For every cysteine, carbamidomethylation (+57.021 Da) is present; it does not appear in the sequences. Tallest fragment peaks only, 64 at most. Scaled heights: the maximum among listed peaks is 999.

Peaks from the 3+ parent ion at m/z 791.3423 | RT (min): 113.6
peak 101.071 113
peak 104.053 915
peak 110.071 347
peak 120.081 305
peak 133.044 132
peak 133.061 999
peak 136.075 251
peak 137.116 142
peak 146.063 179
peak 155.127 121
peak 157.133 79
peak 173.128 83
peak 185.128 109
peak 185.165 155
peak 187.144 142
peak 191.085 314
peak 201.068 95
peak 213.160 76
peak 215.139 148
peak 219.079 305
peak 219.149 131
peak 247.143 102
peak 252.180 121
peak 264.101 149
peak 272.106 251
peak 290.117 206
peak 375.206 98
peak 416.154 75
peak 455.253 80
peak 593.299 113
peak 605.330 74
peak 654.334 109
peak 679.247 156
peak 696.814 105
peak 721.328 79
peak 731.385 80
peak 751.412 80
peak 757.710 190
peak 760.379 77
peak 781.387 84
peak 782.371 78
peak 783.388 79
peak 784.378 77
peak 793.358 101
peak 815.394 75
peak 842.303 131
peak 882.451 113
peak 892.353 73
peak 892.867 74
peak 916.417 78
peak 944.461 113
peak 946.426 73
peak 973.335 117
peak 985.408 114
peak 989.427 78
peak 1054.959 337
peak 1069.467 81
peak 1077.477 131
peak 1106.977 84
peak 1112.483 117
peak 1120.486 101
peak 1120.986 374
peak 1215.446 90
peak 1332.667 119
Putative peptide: MSAISVHGVSTSGGQMYHYDMN (99%)
Monoisotopic mass: 2371.0031 Da; Error: +0.8 ppm; Intensity explained: 60%; Order not shown by the fragments: S5-V6, H7-G8, S10-S12, G13-Q15, H18-D20
Ion assignments: {"133.06": "y1", "264.10": "y2", "679.25": "y5", "842.30": "y6", "973.34": "y7", "1215.45": "y10", "892.35": "y16++", "985.41": "y18++", "1077.48": "y20++", "1120.99": "y21++", "219.08": "b2", "290.12": "b3", "783.39": "b8", "882.45": "b9", "1054.96": "b20++", "1120.49": "b21++", "1112.48": "y21-NH3++", "201.07": "b2-H2O", "272.11": "b3-H2O", "191.09": "a2", "157.13": "int(AI-CO)", "185.13": "int(AI)", "416.15": "int(HYD)", "101.07": "imm(Q)", "104.05": "imm(M)", "110.07": "imm(H)", "136.08": "imm(Y)"}

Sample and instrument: Origin (species): Homo sapiens. Recorded for this sample: material: breast tumour tissue (FFPE) spiked with super-SILAC mix. Precursor fragmentation: HCD.